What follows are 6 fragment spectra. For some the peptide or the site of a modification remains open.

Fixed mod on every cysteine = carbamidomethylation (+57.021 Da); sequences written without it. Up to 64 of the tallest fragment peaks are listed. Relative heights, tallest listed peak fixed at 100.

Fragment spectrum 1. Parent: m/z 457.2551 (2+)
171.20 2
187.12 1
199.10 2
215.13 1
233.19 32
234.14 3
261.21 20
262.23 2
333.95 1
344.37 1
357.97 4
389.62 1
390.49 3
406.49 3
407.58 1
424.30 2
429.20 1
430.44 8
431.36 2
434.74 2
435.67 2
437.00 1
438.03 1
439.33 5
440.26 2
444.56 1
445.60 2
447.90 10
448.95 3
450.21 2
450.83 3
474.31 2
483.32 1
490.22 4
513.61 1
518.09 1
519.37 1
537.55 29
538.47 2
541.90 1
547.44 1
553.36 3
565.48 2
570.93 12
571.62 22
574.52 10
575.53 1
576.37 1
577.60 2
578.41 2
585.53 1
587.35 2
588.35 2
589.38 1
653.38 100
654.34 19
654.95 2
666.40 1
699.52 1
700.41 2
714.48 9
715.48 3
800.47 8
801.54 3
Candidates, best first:
  LFYEITK: 70%
Measured neutral mass: 912.496 Da
Assigned peaks: 490.22 (y(4)) | 653.38 (y(5)) | 800.47 (y(6)) | 261.21 (b(2)) | 553.36 (b(4)) | 233.19 (a(2)) | 654.34 (y(5) 13C) | 801.54 (y(6) 13C)

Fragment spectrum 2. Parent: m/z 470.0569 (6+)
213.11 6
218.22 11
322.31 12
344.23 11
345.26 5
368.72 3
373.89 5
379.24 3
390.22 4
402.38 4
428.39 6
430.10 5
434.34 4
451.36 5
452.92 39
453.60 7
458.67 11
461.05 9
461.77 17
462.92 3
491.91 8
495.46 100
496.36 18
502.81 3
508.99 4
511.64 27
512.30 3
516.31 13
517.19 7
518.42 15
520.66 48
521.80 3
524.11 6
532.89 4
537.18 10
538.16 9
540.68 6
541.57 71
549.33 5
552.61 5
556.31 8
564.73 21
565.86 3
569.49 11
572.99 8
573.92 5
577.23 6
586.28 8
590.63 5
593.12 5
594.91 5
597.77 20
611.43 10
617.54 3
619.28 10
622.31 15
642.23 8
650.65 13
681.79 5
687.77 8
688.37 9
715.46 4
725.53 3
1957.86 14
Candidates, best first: unassigned
Measured neutral mass: 2814.298 Da

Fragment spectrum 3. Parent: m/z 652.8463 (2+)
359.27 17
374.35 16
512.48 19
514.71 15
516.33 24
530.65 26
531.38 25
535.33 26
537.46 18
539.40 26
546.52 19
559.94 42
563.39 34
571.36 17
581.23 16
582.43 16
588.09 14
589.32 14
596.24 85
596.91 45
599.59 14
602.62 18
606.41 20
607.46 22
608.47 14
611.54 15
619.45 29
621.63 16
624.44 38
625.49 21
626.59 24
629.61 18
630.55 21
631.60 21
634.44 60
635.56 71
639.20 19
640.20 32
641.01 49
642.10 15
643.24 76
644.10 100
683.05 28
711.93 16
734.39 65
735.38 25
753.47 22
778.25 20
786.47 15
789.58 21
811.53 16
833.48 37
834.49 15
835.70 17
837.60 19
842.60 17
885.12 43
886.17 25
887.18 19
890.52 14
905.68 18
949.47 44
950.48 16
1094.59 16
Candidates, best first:
  IPNFVGAATASEK: 50%
Measured neutral mass: 1303.678 Da
Assigned peaks: 535.33 (y(5)) | 606.41 (y(6)) | 734.39 (y(8)) | 833.48 (y(9)) | 1094.59 (y(11)) | 596.24 (y(12) 2+) | 571.36 (b(5)) | 753.47 (b(8)-NH3) | 644.10 (precursor-H2O 2+) | 735.38 (y(8) 13C) | 834.49 (y(9) 13C)

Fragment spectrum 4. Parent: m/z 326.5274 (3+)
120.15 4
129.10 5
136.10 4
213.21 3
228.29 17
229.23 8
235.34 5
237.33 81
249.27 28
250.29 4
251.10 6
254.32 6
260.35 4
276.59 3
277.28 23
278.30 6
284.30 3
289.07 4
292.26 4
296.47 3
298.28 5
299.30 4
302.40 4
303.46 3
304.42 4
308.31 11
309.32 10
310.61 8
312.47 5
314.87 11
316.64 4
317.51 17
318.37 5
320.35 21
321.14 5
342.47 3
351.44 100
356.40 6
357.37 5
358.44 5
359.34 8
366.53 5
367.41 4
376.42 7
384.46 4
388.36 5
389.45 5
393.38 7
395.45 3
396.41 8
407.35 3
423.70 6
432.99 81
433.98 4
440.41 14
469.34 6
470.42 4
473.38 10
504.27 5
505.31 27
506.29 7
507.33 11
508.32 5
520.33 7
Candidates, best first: unknown
Measured neutral mass: 976.560 Da

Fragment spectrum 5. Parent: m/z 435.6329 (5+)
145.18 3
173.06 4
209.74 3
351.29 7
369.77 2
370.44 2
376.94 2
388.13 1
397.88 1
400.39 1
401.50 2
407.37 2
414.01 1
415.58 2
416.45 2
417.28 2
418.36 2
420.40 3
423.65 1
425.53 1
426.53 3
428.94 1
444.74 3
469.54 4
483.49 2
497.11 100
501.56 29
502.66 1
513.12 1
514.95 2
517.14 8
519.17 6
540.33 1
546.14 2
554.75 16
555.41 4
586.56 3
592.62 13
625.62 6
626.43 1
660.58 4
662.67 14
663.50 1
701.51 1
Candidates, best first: no confident match
Measured neutral mass: 2173.128 Da

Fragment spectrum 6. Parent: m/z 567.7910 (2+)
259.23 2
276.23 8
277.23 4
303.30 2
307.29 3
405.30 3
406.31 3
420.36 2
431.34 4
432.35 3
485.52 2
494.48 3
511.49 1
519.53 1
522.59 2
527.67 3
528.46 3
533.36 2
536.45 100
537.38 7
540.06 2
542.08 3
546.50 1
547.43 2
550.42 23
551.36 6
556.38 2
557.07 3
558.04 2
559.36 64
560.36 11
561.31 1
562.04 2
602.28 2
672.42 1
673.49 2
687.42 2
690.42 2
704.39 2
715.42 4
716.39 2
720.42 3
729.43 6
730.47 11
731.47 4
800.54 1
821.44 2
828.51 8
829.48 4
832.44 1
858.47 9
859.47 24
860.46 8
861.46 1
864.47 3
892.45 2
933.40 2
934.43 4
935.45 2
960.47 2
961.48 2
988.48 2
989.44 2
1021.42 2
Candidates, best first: no peptide assigned
Measured neutral mass: 1133.567 Da

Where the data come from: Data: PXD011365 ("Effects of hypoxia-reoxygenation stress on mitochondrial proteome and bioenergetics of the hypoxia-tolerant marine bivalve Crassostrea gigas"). The sample was taken from Magallana gigas. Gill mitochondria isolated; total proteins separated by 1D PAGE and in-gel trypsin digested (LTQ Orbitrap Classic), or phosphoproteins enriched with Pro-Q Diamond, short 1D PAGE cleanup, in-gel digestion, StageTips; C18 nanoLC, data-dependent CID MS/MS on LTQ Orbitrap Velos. The sample: material: gill mitochondria; extract: phosphoprotein-enriched mitochondrial proteins. The proteins were cleaved with trypsin. Fragment masses are of low resolution, good to about 0.5 m/z.